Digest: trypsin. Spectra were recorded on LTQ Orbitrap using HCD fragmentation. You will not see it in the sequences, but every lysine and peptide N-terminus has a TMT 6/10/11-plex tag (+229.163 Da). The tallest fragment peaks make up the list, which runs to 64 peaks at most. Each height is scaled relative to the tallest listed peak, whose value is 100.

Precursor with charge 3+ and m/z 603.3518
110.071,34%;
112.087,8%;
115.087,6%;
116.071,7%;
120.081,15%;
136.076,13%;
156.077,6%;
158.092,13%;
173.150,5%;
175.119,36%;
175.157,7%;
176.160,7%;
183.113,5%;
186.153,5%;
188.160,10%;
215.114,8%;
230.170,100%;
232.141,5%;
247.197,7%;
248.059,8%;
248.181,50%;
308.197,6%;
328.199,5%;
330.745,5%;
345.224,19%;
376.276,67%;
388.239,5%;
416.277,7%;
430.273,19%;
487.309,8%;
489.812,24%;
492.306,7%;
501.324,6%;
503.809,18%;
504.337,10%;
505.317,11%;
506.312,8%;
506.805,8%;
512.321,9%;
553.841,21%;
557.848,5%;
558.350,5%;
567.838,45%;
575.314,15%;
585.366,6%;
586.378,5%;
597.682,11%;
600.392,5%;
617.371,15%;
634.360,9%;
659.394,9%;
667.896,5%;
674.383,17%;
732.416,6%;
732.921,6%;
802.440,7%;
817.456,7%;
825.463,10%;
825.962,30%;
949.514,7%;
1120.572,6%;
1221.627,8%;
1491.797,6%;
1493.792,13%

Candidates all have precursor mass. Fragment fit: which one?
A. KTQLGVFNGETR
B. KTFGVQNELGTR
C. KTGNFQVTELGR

Best fit: C

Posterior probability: 99%
Fragment ions:
175.12,y1
232.14,y2
345.22,y3
575.31,y5
674.38,y6
802.44,y7
949.51,y8
1120.57,y10
1221.63,y11
430.27,b4^2+
503.81,b5^2+
567.84,b6^2+
617.37,b7^2+
667.90,b8^2+
732.42,b9^2+
158.09,y1-17
215.11,y2-17
328.20,y3-17
597.68,parent-17^3+
112.09,Imm-R-17
120.08,Imm-F
230.17,tag ion
732.92,b9^2+ 13C